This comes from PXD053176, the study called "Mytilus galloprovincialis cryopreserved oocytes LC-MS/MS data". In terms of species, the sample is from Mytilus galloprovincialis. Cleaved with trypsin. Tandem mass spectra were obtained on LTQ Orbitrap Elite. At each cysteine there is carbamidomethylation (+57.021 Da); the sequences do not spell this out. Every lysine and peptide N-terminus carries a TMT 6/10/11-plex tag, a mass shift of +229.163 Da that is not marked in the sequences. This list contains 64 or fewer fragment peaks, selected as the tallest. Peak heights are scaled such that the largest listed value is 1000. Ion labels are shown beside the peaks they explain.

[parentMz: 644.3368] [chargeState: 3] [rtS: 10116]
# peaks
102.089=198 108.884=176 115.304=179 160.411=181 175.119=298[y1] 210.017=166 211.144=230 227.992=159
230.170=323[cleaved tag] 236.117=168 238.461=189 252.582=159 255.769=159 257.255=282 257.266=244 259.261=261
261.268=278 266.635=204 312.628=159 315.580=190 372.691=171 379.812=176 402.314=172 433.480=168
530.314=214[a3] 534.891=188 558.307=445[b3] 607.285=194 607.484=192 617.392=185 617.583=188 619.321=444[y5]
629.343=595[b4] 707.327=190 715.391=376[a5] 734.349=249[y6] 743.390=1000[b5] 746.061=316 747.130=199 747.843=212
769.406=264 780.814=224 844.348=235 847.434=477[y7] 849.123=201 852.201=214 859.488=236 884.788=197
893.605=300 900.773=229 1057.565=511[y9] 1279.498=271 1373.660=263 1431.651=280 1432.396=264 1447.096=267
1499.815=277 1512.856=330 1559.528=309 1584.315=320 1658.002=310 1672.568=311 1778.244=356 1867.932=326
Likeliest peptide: AQEANMPLLDAIMER
Confidence: near certain, 99%
Matched intensity: 29%
Backbone bonds with an ion: 8 of 14
Observed mass: 1929.989 Da
Order taken from the database: A1-E3, P7-L8, A11-E14